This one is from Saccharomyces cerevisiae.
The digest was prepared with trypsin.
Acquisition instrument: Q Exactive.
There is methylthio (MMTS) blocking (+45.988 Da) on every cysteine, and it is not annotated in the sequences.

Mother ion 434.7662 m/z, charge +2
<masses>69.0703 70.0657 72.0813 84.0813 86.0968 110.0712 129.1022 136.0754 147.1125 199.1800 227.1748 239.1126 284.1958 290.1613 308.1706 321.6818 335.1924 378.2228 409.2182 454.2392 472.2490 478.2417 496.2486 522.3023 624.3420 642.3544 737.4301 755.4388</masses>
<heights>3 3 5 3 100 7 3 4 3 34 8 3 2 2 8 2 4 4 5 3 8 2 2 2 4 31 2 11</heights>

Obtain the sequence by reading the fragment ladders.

Precursor: m/z 434.7662; charge: 2+; neutral mass: 867.518 Da.

Here is the y series, read from the C-terminus and starting from water plus a proton (19.018):
y1 147.1125: +128.0947 = K
y3 335.1924: +188.0799 = a mass that would fit G + M, or S + T
y4 472.2490: +137.0566 = H
y6 642.3544: +170.1054 = a mass that would fit A + V, or G + L/I
y7 755.4388: +113.0844 = L/I
Last y ion to whole peptide (MH+): 113.09 = L/I

The b ions, taken from the N-terminus, build up from a proton (1.007):
b2 227.1748: +226.1675 = tentatively L/I + L/I
b3 284.1958: +57.0210 = G

The complement of y 472.2490 lies 113.09 from b 284.1958: L/I

So far the sequence reads LLGLH<188.0799>K, with masses in place of the unread parts. Read L as L or I.

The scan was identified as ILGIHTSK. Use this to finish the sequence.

188.0799: TS, 188.080 by calculation
The peptide's calculated mass is 867.518 Da.

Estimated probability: 99%
Ion assignments: {"Imm-L/I": 86.0968, "a2": 199.1800, "y6": 642.3544, "y7": 755.4388, "y4": 472.2490, "int GIH": 308.1706, "b2": 227.1748, "Imm-H": 110.0712, "int GIHT": 409.2182, "y6-H2O": 624.3420, "y3": 335.1924, "y7++": 378.2228, "Imm-K-NH3": 84.0813, "int HT": 239.1126, "y4-H2O": 454.2392, "y1-H2O": 129.1022, "y1": 147.1125, "y6++": 321.6818, "y7-H2O": 737.4301, "b3": 284.1958}